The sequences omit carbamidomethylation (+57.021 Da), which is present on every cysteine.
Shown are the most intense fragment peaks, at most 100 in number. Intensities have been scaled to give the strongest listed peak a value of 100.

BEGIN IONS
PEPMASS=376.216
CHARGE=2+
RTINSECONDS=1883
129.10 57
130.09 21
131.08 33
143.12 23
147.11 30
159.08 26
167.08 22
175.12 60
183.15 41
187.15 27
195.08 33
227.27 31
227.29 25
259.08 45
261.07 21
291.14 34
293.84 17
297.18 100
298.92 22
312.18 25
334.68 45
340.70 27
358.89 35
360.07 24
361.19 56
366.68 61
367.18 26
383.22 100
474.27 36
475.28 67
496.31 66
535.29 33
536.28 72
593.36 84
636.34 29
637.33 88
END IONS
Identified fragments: y1 +R = 175.12 | y2 +H = 312.18 | y3 +A = 383.22 | y4 +L = 496.31 | y5 +P = 593.36 | y5^2 = 297.18 | y6^2 +S = 340.70 | b2 +AS = 159.08 | a2 = 131.08
Interpretation: ASPLAHR
How sure: 0.99
Competing matches: -
PTMs: none; Elemental formula: C32H54N12O9; Matched intensity: 34%; Bonds covered: 6 of 6; Protein match: TBC1 domain family member 10B (TBC1D10B, Q4KMP7); Protein positions: 501-507; Residues the ladder does not order: none

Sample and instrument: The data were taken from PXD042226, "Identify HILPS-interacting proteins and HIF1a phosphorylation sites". Organism(s): Homo sapiens. Proteolysis: trypsin. Spectra from Q Exactive, fragmentation method HCD.